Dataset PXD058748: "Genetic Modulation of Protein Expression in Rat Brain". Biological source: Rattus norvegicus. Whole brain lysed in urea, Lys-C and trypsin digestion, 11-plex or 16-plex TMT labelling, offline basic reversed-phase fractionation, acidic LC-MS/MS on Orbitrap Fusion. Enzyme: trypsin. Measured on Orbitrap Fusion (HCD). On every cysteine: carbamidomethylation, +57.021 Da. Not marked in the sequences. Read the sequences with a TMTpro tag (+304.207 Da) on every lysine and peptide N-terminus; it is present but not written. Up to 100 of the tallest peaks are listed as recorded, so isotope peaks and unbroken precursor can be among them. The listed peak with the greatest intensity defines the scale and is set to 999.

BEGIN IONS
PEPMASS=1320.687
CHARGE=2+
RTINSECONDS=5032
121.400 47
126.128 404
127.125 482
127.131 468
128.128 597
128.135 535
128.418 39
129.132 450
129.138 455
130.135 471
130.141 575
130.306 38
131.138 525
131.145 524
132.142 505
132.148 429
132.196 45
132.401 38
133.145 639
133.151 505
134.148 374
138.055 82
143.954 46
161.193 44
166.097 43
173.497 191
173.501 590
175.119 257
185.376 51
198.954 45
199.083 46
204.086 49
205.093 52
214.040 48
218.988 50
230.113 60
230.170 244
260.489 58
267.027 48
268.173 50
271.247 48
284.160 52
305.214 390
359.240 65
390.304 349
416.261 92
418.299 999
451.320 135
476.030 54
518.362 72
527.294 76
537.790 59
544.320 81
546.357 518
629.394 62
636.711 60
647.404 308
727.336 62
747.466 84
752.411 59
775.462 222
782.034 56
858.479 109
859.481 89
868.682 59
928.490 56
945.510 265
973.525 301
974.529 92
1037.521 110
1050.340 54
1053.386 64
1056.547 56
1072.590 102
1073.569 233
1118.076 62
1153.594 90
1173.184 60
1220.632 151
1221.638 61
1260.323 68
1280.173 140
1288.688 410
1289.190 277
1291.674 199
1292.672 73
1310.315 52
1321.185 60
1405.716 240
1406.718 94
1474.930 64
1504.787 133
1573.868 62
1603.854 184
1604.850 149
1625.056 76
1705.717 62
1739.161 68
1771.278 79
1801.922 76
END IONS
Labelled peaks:
175.119 y1 +R
359.240 y3 +AL
416.261 y4 +G
544.320 y5 +Q
858.479 y9
945.510 y10 +S
1073.569 y11 +Q
1220.632 y12 +F
1291.674 y13 +A
1405.716 y14 +N
1504.787 y15 +V
1603.854 y16 +V
418.299 b1 +I
546.357 b2 +Q
647.404 b3 +T
775.462 b4 +Q
1037.521 b6 +M(ox)D
527.294 y5-NH3
928.490 y10-NH3
1056.547 y11-NH3
1801.922 y18-CH4SO
629.394 b3-H2O
973.525 b6-CH4SO
1072.590 b7-CH4SO
390.304 a1
518.362 a2
747.466 a4
1288.688 precursor-CH4SO 2+
230.113 int. QT
305.214 whole tag
126.128 tag reporter
127.125 tag reporter
127.131 tag reporter
128.128 tag reporter
128.135 tag reporter
129.132 tag reporter
129.138 tag reporter
130.135 tag reporter
130.141 tag reporter
131.138 tag reporter
131.145 tag reporter
132.142 tag reporter
132.148 tag reporter
133.145 tag reporter
133.151 tag reporter
134.148 tag reporter
859.481 y9 M+1
974.529 b6-CH4SO M+1
1221.638 y12 M+1
1289.190 precursor-CH4SO 2+ M+1
1292.672 y13 M+1
1406.718 y14 M+1
1604.850 y16 M+1
Shortlist:
1) IQTQM(ox)DVVNAFQSGGSIQGALR 0.99
Modifications: oxidation on M5
Molecular formula: C106[13C]7H187N31[15N]2O37S
Intensity explained: 80%
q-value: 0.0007
Observed mass: 2639.359 Da
Residues whose order the peaks leave open: M5-D6, G14-I17, A20-L21